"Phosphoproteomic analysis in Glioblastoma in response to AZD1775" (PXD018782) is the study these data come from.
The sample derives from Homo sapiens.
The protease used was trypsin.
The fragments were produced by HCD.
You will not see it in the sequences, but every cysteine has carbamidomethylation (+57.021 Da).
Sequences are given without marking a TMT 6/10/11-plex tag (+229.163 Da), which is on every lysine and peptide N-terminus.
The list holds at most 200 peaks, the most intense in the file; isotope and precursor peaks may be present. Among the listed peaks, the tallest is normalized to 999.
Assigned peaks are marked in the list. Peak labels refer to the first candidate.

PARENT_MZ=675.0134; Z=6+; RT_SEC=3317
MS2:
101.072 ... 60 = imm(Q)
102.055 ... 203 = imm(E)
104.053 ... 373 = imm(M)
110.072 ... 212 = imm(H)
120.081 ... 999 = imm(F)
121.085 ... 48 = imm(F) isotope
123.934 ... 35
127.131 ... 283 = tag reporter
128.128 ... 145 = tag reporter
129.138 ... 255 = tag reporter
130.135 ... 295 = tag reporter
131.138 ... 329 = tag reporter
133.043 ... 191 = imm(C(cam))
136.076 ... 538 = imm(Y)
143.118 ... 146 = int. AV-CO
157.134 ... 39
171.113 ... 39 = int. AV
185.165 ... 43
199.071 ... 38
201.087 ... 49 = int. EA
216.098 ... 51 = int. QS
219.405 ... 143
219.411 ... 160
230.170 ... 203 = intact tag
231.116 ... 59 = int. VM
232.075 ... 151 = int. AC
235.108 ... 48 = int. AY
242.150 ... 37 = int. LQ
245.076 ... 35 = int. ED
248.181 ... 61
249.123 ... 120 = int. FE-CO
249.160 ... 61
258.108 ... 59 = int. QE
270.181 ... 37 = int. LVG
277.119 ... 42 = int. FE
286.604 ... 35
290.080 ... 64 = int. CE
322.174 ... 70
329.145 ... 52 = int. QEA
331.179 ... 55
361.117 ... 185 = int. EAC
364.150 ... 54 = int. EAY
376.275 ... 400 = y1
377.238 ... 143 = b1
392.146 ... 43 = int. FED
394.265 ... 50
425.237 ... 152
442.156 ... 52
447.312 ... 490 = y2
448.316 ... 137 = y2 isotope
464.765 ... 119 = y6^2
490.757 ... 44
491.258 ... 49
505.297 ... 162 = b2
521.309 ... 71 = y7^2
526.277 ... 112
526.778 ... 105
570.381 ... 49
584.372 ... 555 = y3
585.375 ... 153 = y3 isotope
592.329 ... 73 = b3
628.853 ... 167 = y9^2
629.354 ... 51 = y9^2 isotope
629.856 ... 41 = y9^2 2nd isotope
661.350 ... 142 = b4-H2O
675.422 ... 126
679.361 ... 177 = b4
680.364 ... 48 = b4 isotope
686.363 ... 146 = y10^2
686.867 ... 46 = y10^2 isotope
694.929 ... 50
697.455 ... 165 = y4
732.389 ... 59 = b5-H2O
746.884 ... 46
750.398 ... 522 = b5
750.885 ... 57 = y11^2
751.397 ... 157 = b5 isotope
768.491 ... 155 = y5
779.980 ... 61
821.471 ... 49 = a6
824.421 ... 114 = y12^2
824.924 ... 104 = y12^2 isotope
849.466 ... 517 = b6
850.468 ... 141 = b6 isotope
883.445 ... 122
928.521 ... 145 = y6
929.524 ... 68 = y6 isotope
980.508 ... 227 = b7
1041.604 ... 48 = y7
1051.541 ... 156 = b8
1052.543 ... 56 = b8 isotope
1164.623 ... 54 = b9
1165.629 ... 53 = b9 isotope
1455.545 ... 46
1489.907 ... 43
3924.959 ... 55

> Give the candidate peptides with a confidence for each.
FQSSAVMALQEACEAYLVGLFEDTNLCAIHAK
Probability correct: 99%
Other possibilities: none found